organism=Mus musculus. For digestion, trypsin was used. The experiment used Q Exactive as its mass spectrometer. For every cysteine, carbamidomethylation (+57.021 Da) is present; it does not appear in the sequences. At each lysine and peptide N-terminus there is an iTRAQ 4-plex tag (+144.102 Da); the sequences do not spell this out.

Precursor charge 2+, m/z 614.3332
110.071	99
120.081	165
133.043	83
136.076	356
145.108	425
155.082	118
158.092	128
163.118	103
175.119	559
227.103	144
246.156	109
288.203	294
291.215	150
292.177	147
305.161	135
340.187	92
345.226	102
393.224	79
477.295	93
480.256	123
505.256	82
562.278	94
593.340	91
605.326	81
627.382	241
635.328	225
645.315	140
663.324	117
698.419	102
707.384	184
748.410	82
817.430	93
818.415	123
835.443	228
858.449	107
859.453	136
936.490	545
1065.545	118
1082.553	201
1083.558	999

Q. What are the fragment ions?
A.
y1 +R 175.119
y4 +SAF 480.256
y5 +L 593.340
y6 +N 707.384
y8 +TQ 936.490
b1 +F 292.177
b2 +T 393.224
b4 +QN 635.328
b5 +L 748.410
b6 +S 835.443
y1-NH3 158.092
y2-NH3 305.161
b6-H2O 817.430
b6-NH3 818.415
p-H2O++ 605.326
imm(F) 120.081
whole tag 145.108

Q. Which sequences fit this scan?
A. FTQNLSAFR (very high, 99%)

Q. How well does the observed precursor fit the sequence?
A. The mass error is -0.9 ppm, as the calculated m/z is 614.3338.

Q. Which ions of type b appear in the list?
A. b1, b2, b4, b5 and b6.

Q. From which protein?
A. Exportin-7 (Xpo7, Q9EPK7), residues 1058 to 1066.

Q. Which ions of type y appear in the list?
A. y1, y4, y5, y6 and y8.